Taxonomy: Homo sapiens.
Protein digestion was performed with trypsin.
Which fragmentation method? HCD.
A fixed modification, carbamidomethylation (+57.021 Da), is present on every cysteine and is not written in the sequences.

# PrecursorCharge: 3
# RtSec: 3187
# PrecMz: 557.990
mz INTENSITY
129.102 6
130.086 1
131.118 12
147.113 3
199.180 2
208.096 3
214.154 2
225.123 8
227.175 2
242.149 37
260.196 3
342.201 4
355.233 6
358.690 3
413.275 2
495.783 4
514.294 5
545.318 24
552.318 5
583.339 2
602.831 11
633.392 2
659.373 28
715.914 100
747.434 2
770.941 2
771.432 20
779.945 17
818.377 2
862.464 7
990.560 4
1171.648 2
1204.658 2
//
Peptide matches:
#1 LQLLDVKN[Deamidated]NPYLIK 95%
Modifications: deamidation on N8
Formula: C78H130N18O22
Monoisotopic mass: 1670.9607 Da
Explained intensity: 92%
Ion assignments:
147.113 → y1+
260.196 → y2+
633.392 → y5+
747.434 → y6+
862.464 → y7+
990.560 → y8+
495.783 → y8++
545.318 → y9++
1204.658 → y10+
602.831 → y10++
659.373 → y11++
715.914 → y12++
779.945 → y13++
242.149 → b2+
355.233 → b3+
583.339 → b5+
129.102 → y1-H2O+
130.086 → y1-NH3+
770.941 → y13-H2O++
771.432 → y13-NH3++
225.123 → b2-NH3+
214.154 → a2+
552.318 → p-NH3+++
199.180 → LL-CO internal
227.175 → LL internal
342.201 → LLD internal